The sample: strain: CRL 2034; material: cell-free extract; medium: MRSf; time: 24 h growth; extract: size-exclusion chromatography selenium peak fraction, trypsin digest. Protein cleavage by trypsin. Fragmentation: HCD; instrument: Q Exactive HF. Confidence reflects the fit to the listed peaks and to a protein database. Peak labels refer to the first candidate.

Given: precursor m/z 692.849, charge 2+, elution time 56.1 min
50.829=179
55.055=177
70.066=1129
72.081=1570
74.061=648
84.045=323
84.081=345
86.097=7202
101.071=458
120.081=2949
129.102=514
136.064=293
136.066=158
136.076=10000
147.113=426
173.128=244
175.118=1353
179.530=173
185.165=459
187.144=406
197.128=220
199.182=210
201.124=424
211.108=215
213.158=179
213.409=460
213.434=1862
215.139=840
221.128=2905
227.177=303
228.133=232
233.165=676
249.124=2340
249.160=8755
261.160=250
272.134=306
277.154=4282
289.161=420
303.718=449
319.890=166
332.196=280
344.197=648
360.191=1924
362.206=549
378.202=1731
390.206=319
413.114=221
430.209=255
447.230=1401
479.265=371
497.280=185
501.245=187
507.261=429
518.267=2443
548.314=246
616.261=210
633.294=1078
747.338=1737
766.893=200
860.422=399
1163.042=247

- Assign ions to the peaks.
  [(74.061, "imm. T"), (86.097, "imm. L/I"), (120.081, "imm. F"), (136.076, "imm. Y"), (175.118, "y1"), (187.144, "int. LT-CO"), (197.128, "int. LT-H2O"), (215.139, "int. LT"), (221.128, "int. TF-CO"), (228.133, "int. LN"), (233.165, "int. FL-CO"), (249.124, "int. TF"), (249.160, "a2"), (261.160, "int. FL"), (272.134, "y2-NH3"), (277.154, "b2"), (289.161, "y2"), (344.197, "int. LTF-H2O"), (360.191, "b3-H2O"), (362.206, "int. LTF"), (378.202, "b3"), (390.206, "y3"), (447.230, "y4"), (501.245, "y5-NH3"), (507.261, "b4-H2O"), (518.267, "y5"), (633.294, "y6"), (747.338, "y7"), (860.422, "y8")]

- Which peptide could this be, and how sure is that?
  - YLTFLNDAGTNR (confidence 99%)

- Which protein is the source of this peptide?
  Redox-sensing transcriptional repressor Rex (rex, A0A3F3GZ95), residues 21 to 32.